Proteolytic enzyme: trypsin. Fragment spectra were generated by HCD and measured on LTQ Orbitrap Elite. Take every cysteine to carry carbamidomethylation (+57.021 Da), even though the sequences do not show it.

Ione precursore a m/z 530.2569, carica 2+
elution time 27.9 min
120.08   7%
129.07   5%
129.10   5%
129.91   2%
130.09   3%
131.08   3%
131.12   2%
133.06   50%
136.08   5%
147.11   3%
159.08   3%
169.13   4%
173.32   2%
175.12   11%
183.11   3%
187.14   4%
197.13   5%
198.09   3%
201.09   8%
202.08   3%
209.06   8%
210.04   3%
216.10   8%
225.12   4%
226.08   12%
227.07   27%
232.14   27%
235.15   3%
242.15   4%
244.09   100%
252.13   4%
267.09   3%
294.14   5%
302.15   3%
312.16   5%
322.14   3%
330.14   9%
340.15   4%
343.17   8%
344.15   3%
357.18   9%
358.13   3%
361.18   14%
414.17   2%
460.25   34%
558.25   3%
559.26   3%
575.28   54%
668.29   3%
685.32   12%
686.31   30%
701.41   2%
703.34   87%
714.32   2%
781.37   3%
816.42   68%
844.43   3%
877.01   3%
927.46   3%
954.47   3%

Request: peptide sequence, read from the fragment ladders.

The 2+ precursor ion, m/z 530.2569, has neutral mass 1058.499 Da.

y series, read from the C-terminus, starting from water plus a proton (19.018):
y1 175.12: +156.10 = R
y2 232.14: +57.02 = G
y3 361.18: +129.04 = E
y4 460.25: +99.07 = V
y5 575.28: +115.03 = D
y6 703.34: +128.06 = Q
y7 816.42: +113.08 = L/I
What is left from the last y ion to MH+: 243.09 = a gap that fits D + Q, or E + N, or G + W (order open)

The b ions, taken from the N-terminus, build up from a proton (1.007):
b2 244.09: +243.08 = a gap that fits D + Q, or E + N, or G + W (order open)
b3 357.18: +113.09 = L/I

Combined: <gap 243.08>LQDVEGR. These steps give only the mass of each gap. Mass does not tell L from I, so L stands for either.

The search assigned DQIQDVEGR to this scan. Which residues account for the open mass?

- DQ: calculated 243.086, observed 243.08
Calculated mass 1058.499 Da; observed 1058.499 Da.

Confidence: firm, 99%
Peak identities:
- y1, 175.12
- a2, 216.10
- b2-H2O, 226.08
- b2-NH3, 227.07
- y2, 232.14
- internal QI, 242.15
- b2, 244.09
- b3-NH3, 340.15
- b3, 357.18
- y3, 361.18
- y4, 460.25
- y5-NH3, 558.25
- y5, 575.28
- y6-H2O, 685.32
- y6-NH3, 686.31
- y6, 703.34
- y7, 816.42
- y8-NH3, 927.46